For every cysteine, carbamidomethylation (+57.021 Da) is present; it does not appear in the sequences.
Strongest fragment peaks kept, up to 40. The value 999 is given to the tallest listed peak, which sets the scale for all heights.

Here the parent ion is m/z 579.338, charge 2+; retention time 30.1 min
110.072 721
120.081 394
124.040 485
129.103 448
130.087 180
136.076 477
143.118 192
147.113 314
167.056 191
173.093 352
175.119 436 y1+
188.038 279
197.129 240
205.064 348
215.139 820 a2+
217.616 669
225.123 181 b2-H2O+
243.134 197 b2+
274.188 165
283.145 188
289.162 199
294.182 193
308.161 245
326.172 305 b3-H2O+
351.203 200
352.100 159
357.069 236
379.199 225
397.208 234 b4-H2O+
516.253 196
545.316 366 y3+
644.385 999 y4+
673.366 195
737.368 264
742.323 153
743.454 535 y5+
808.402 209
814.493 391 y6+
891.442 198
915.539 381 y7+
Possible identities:
  ELTAVVQK[GG]R, confident
PTMs: a diglycine remnant of ubiquitin on K8 | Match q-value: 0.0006 | Source protein: Small ribosomal subunit protein uS3 (RPS3, P23396) | Location: 68-76 | Measured neutral mass: 1156.661 Da | Stretches of unproven order: E1-L2, Q7-K8

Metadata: The sample comes from Homo sapiens. Proteins were subjected to digestion with trypsin. The spectra come from Q Exactive, and fragmentation was by HCD.